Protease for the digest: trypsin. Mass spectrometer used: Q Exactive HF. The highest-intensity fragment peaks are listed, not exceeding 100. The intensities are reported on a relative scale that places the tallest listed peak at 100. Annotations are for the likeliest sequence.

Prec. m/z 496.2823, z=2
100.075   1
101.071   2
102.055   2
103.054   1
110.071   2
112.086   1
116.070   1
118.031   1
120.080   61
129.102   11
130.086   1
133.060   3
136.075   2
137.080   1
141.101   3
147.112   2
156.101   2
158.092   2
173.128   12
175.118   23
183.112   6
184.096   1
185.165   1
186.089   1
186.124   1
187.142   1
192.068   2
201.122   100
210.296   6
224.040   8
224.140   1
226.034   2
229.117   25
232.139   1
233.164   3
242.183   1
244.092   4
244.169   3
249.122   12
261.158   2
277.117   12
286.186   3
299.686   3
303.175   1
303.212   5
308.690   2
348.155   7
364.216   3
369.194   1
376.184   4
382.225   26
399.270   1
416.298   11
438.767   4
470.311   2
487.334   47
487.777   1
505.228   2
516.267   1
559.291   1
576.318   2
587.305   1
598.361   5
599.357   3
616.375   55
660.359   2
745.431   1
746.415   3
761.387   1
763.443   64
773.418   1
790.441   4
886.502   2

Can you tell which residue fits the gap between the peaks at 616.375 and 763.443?
Gap of 147.068 observed, consistent with residue mass 147.068 for phenylalanine (F).

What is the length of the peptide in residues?
A total of 8 residues.

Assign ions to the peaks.
175.118 -> y1 +R; 303.212 -> y2 +K; 416.298 -> y3 +I; 487.334 -> y4 +A; 244.169 -> y4²⁺; 616.375 -> y5 +E; 308.690 -> y5²⁺; 763.443 -> y6 +F; 382.225 -> y6²⁺; 438.767 -> y7²⁺ +L; 229.117 -> b2 +DL; 376.184 -> b3 +F; 505.228 -> b4 +E; 158.092 -> y1-NH3; 286.186 -> y2-NH3; 399.270 -> y3-NH3; 470.311 -> y4-NH3; 598.361 -> y5-H2O; 299.686 -> y5-H2O²⁺; 745.431 -> y6-H2O; 746.415 -> y6-NH3; 201.122 -> a2; 233.164 -> internal LF-CO; 242.183 -> internal IK; 249.122 -> internal FE-CO; 261.158 -> internal LF; 277.117 -> internal FE; 348.155 -> internal FEA; 102.055 -> Imm-E; 112.086 -> Imm-R-NH3; 120.080 -> Imm-F

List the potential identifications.
DLFEAIKR, 99%

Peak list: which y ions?
y1, y2, y3, y4, y5, y6 and y7.